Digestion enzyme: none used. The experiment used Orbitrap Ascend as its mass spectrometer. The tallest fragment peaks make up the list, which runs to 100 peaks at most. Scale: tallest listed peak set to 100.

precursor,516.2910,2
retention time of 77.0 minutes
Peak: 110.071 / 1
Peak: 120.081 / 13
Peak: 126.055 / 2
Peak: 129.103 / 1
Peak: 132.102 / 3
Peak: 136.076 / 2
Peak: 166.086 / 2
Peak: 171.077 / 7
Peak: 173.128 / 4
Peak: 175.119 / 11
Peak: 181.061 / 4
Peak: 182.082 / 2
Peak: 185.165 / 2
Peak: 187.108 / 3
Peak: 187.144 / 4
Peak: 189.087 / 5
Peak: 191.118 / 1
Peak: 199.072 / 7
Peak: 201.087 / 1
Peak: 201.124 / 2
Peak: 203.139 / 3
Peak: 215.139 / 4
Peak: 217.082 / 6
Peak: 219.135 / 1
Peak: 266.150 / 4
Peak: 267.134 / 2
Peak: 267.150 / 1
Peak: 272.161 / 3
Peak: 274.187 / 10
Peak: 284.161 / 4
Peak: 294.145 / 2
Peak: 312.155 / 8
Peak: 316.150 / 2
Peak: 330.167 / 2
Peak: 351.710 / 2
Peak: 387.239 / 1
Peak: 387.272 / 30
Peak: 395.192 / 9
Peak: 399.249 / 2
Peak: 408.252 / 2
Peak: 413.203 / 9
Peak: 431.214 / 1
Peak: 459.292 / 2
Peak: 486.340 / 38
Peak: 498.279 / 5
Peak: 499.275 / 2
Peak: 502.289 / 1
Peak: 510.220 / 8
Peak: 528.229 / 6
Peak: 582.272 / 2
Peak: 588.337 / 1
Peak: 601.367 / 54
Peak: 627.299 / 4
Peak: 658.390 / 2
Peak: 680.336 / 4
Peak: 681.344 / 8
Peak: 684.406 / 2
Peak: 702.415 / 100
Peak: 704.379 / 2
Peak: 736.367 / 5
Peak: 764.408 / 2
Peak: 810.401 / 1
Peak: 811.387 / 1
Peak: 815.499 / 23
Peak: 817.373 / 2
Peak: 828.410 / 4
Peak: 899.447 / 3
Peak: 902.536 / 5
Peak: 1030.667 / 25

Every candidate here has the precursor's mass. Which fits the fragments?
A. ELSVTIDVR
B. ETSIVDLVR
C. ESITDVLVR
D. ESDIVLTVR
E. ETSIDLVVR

C fits best. The counts of b and y ions that match are 7 for A, 7 for B, 13 for C, 6 for D and 6 for E.

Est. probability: 99%
Peak identities:
- 702.42: y6
- 601.37: y5
- 486.34: y4
- 387.27: y3
- 815.50: y7
- 175.12: y1
- 274.19: y2
- 413.20: b4-H2O
- 312.16: b3-H2O
- 199.07: b2-H2O
- 217.08: b2
- 528.23: b5-H2O
- 902.54: y8
- 189.09: a2
- 187.14: internal IT-CO
- 173.13: internal SI-CO
- 627.30: b6-H2O
- 215.14: internal IT
- 201.12: internal SI
- 351.71: y6²⁺
- 408.25: y7²⁺
- 316.15: internal TDV
- 684.41: y6-H2O
- 330.17: b3
- 399.25: y7-H2O²⁺
- 431.21: b4